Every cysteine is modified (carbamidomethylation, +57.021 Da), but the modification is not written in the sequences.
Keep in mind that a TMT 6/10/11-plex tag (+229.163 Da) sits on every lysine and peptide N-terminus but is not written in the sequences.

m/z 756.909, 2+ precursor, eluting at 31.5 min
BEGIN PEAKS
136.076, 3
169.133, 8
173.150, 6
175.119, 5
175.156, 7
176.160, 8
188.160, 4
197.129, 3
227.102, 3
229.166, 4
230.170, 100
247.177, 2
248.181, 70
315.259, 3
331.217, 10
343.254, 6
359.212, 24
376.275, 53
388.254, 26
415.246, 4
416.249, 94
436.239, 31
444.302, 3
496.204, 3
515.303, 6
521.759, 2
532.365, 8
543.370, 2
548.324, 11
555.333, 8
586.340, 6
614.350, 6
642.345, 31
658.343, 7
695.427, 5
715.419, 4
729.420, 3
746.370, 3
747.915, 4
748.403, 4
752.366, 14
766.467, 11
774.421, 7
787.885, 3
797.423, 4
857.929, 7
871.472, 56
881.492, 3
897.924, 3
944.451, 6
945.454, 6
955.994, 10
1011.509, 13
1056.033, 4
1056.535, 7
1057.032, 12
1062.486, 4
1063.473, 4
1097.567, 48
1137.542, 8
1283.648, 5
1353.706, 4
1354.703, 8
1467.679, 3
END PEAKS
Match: WPEPPEGDK
Confidence: secure, 98%
Other candidates: none found
PTMs: only the fixed ones | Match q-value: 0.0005 | Protein: ABC transporter ATP-binding protein (DQK91_09845, A0A6P1ZGQ5) | Location: 312-320 | Species: Oceanidesulfovibrio marinus | Order not fixed by the main ion series: P2-E3, P5-E6, G7-D8
Assignments: 227.102 internal-PE | 230.170 intact tag | 376.275 y1 | 388.254 a1 | 416.249 b1 | 436.239 y6^2+ | 496.204 internal-PPEGD | 548.324 y3 | 614.350 a3 | 642.345 b3 | 774.421 y5 | 871.472 y6 | 1097.567 y8 | 1137.542 b8

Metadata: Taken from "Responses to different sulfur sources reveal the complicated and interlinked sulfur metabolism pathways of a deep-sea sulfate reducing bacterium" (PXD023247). This one is from Oceanidesulfovibrio marinus. Recorded for this sample: run type: fraction series; strain: CS1; material: cells. The proteins were cleaved with trypsin. The mass spectrometer used was Q Exactive Plus, with HCD as the fragmentation method.